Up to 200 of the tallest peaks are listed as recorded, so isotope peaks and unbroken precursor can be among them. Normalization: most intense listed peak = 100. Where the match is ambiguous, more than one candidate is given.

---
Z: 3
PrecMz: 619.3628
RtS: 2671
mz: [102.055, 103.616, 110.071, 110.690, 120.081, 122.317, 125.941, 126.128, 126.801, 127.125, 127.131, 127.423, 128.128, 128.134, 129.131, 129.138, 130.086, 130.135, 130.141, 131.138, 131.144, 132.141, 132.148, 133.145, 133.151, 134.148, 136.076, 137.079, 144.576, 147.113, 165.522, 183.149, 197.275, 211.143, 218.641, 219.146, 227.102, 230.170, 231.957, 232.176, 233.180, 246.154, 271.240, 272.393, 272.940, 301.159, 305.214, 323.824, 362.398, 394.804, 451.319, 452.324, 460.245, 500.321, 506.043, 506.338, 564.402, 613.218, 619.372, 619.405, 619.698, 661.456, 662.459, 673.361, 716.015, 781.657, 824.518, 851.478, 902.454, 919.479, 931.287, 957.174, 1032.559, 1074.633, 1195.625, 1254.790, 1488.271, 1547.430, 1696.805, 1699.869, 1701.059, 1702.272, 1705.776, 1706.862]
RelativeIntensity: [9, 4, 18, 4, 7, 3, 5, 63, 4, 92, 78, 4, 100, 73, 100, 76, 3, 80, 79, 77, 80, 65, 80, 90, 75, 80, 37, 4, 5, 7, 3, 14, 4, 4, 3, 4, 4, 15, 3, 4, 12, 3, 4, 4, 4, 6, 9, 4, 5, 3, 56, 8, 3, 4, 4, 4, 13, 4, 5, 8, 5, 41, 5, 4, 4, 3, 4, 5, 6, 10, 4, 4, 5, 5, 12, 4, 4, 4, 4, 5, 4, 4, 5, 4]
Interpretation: [TMTpro]-ERAEEIYPIK[TMTpro]
P(correct): 0.99
Modifications: a TMTpro tag on the N-terminus and a TMTpro tag on K10
Calculated monoisotopic mass: 1855.0700 Da
Precursor mass error: -1.9 ppm
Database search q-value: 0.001
Protein: Caspase-4 (CASP4, P49662)
Species: Homo sapiens
Order not fixed by the main ion series: E1-E5
Peak assignments: [(102.055, "immonium E"), (126.128, "tag reporter"), (127.125, "tag reporter"), (127.131, "tag reporter"), (128.128, "tag reporter"), (128.134, "tag reporter"), (129.131, "tag reporter"), (129.138, "tag reporter"), (130.135, "tag reporter"), (130.141, "tag reporter"), (131.138, "tag reporter"), (131.144, "tag reporter"), (132.141, "tag reporter"), (132.148, "tag reporter"), (133.145, "tag reporter"), (133.151, "tag reporter"), (134.148, "tag reporter"), (136.076, "immonium Y"), (137.079, "immonium Y iso1"), (183.149, "PI-28 internal"), (211.143, "PI internal"), (305.214, "tag ion"), (451.319, "y1"), (452.324, "y1 iso1"), (460.245, "b5^2+"), (564.402, "y2"), (661.456, "y3"), (662.459, "y3 iso1"), (824.518, "y4"), (902.454, "b5-17"), (919.479, "b5"), (1032.559, "b6"), (1195.625, "b7")]

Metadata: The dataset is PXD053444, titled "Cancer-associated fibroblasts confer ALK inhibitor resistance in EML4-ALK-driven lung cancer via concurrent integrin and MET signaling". Sampled organism(s): Homo sapiens. Experimental condition: run type: fraction series; extract: whole proteome (no phospho-enrichment); tmt channels: vehicle (DMSO) or ALK inhibitor (AL1), monoculture or coculture with fibroblasts, 4 replicates each; fraction: 11. Protease for the digest: trypsin. Mass spectrometer Q Exactive, fragmentation HCD.